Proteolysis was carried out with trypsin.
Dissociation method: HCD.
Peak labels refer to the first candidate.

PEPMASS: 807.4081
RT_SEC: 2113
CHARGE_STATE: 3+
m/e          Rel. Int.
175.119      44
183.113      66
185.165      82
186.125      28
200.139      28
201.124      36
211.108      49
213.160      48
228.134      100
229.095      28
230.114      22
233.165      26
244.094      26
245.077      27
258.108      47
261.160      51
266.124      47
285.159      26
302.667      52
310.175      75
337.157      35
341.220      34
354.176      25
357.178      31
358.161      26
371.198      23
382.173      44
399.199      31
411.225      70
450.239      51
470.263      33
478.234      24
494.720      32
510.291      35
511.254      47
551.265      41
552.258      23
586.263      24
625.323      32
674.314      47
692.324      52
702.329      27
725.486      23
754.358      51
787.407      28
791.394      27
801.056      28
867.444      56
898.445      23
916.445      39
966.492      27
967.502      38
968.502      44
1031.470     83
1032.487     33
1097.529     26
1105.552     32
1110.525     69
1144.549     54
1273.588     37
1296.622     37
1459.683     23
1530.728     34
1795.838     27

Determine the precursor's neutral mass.
2419.202 Da, obtained as 3 × (m/z − 1.00728).

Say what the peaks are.
200.139 (a2); 211.108 (b2-NH3); 228.134 (b2); 266.124 (int AGH); 310.175 (y2); 357.178 (int NEL); 358.161 (int LED); 382.173 (b4-NH3); 399.199 (b4); 411.225 (y3); 510.291 (y4); 625.323 (y5); 754.358 (y6); 867.444 (y7); 898.445 (b17^2+); 1110.525 (y9); 1296.622 (y11); 1459.683 (y12); 1530.728 (y13); 1795.838 (y16)

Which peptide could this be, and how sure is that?
LNNGLIAGHAYSVNELEDVTYK
Confidence: 0.99